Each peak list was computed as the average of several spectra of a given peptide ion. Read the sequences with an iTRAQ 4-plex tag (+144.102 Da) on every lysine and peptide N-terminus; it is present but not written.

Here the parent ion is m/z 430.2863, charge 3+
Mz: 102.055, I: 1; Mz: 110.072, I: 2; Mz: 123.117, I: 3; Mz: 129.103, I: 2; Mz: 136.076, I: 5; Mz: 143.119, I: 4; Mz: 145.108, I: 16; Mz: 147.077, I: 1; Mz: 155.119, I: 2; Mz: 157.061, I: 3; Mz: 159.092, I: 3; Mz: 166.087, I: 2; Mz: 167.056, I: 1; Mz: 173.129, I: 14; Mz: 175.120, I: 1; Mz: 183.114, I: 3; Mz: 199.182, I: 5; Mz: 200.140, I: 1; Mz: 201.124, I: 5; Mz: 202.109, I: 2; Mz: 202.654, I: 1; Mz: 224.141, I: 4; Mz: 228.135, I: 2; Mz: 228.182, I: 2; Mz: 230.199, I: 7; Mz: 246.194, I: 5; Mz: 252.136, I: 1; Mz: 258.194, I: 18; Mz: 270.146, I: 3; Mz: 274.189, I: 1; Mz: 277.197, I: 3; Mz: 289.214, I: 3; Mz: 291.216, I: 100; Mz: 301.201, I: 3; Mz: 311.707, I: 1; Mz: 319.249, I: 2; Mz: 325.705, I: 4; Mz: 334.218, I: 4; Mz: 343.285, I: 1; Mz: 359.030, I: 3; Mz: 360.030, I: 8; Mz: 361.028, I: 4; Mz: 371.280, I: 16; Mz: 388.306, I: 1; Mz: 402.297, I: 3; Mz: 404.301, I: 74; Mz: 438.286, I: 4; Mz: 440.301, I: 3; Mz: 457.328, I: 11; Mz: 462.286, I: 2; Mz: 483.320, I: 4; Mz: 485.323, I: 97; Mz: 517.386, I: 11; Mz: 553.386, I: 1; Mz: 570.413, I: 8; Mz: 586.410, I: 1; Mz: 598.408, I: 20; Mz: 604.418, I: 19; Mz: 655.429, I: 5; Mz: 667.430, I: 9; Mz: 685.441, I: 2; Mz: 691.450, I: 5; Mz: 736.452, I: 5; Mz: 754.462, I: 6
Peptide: LLNISSLIK
Reliability: high
Modified residues: only the fixed ones
Theoretical neutral mass: 1287.8370 Da
Bond coverage: 8 of 8
Fragment annotation: 291.216 is y1, 485.323 is b3, 404.301 is y2, 598.408 is b4, 604.418 is y4, 258.194 is b1, 145.108 is intact tag, 371.280 is b2, 173.129 is int. IS-28, 457.328 is a3, 517.386 is y3, 667.430 is b5-18, 570.413 is a4, 230.199 is a1, 754.462 is b6-18, 201.124 is int. IS, 691.450 is y5, 183.114 is int. IS-18, 685.441 is b5, 228.135 is int. LN, 274.189 is y1-17, 343.285 is a2, 200.140 is int. LN-28, 202.654 is y2^2, 586.410 is y4-18

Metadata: The sample analysed here came from Plasmodium falciparum. Fragmentation | HCD.